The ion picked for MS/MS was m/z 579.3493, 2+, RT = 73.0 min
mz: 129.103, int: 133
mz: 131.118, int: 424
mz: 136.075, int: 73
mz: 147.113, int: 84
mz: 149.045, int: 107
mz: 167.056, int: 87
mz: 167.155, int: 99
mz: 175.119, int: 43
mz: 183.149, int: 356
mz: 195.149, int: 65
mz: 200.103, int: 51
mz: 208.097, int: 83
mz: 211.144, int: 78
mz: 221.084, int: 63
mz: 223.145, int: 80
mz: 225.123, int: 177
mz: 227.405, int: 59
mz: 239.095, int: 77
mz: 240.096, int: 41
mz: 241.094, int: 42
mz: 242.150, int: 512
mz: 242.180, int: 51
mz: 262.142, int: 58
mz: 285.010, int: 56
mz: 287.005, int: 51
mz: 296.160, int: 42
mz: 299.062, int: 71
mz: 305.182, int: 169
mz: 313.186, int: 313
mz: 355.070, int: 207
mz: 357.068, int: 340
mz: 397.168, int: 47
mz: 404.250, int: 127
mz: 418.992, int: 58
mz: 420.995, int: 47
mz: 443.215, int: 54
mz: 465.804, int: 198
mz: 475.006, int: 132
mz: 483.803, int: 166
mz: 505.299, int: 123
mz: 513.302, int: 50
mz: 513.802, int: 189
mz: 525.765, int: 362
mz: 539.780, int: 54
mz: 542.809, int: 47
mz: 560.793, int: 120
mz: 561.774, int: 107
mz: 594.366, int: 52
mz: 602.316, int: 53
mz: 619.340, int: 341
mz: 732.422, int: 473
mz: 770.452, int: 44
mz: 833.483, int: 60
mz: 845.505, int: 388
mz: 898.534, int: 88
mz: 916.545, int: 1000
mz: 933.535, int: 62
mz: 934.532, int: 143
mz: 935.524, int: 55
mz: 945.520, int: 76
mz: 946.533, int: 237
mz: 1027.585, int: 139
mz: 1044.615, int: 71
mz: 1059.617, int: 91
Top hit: IQAIINTVGTK
Match probability: 99%
Calculated mass: 1156.6816 Da | Share of listed intensity explained: 48% | Source protein: Carbamoyl phosphate synthase large chain (carB, Q04K48) | Position in protein: 1003-1013 | Organism: Streptococcus pneumoniae
Peak labels: 129.103 (y1-H2O), 147.113 (y1), 200.103 (int. QA), 225.123 (b2-NH3), 242.150 (b2), 296.160 (b3-NH3), 305.182 (y3), 313.186 (b3), 404.250 (y4), 505.299 (y5), 513.802 (y10-H2O++), 602.316 (y6-NH3), 619.340 (y6), 732.422 (y7), 845.505 (y8), 898.534 (y9-H2O), 916.545 (y9), 1027.585 (y10-NH3), 1044.615 (y10)

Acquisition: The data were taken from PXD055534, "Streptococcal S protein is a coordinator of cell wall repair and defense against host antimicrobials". The sample was sourced from Streptococcus pneumoniae D39. Conditions of this sample: strain: D39; material: cell lysate; medium: C+Y medium; time: exponential phase (OD600 0.2); extract: GFP-Trap pull-down. Proteolysis was carried out with trypsin. Spectrometer: Orbitrap Exploris 480.